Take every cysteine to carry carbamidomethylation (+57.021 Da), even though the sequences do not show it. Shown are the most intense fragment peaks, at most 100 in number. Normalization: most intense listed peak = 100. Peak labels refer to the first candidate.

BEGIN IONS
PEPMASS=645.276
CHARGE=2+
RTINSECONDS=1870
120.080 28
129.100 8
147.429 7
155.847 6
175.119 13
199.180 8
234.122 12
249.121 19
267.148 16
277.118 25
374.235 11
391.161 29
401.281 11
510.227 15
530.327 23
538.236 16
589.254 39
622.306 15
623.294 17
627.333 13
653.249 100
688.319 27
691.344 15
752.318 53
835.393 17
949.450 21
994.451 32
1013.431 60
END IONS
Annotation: y1 at 175.119, y5 at 653.249, y6 at 752.318, y8 at 1013.431, b2 at 277.118, b3 at 391.161, b4 at 538.236, y5-64 at 589.254, y6-64 at 688.319, y7-64 at 835.393, a2 at 249.121, Imm-F at 120.080
Possible identities: {"FENFVGNCM[+15.9949]R": 0.95}
Mods: oxidation on M9; Calculated monoisotopic mass: 1288.5329 Da; Explained intensity: 65%; Backbone bonds with an ion: 5 of 9; Observed mass: 1288.537 Da; Stretches of unproven order: F1-E2, G6-M9

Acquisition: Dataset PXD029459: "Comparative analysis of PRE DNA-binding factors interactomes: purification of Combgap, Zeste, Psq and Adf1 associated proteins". Species sampled: Drosophila melanogaster. Recorded for this sample: strain: S2 cells; material: nuclear extract; extract: immunoprecipitation eluate. The enzyme used for digestion was trypsin. Mass spectrometer used: Orbitrap Fusion Lumos.